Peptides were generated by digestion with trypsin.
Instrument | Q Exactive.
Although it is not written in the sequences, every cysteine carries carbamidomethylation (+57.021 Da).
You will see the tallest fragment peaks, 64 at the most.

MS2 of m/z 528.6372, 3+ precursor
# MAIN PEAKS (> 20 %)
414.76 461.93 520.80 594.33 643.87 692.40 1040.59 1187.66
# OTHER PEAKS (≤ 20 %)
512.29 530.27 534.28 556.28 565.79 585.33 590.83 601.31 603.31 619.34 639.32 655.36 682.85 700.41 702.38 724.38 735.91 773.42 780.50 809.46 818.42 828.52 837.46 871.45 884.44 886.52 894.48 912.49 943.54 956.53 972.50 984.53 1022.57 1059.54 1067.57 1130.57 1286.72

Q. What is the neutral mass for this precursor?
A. From (m/z − 1.00728) × 3 we get 1582.890 Da.

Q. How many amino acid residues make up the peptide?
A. Residues: 14.

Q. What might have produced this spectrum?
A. ISPVFPDNRLQIGK - 99%

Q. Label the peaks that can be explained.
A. y10^2 = 594.33, y9 = 1040.59, y9^2 = 520.80, y10 = 1187.66, y12^2 = 692.40, y7^2 = 414.76, y11^2 = 643.87, y8 = 943.54, y13^2 = 735.91, y11 = 1286.72, int. PDNRLQ = 724.38, y10-H2O^2 = 585.33, y9-NH3^2 = 512.29, y9-H2O = 1022.57, int. PVFPD = 556.28

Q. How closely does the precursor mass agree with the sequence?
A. The calculated value is m/z 528.6350, and the resulting error is +4.2 ppm.

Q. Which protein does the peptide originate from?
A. Cell division protein FtsZ homolog 2-2, chloroplastic (FTSZ2-2, Q9LXJ0), residues 155 to 168; it is shared, with other genes numbering 1.

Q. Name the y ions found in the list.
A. y7, y8, y9, y10, y11, y12 and y13.